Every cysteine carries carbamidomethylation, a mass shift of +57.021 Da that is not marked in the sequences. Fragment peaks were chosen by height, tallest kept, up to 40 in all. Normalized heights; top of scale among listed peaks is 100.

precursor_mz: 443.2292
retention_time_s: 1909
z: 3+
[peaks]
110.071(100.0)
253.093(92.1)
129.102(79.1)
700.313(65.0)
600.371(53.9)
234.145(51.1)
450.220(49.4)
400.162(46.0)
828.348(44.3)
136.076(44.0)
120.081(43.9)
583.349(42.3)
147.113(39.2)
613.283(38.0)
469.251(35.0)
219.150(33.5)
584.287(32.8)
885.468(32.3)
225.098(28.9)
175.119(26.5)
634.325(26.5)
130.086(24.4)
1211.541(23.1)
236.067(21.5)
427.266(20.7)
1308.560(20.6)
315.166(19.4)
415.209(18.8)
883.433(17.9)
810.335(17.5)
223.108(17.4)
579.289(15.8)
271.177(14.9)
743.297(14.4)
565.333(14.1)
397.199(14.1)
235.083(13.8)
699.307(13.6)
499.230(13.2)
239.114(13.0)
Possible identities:
1. KKEEISYTDSK (0.99)
Modified residues: none | Elemental formula: C57H94N14O22 | Precursor mass error: -0.7 ppm | Matched intensity: 29% | Neutral mass: 1326.666 Da
Identified fragments:
- 129.102: b2++
- 700.313: y6+
- 234.145: y2+
- 450.220: y4+
- 136.076: immonium Y
- 147.113: y1+
- 613.283: y5+
- 130.086: y1-NH3+
Probable co-eluting peptide: DHFVEDDHQGK/3 at m/z 442.86, with b2+ 253.093, b3+ 400.162, y4+ 469.251, b4+ 499.230, y6+ 699.307, b6+ 743.297, y7+ 828.348, y10+ 1211.541

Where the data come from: The protease used was trypsin. MS/MS acquired on Orbitrap Exploris 480.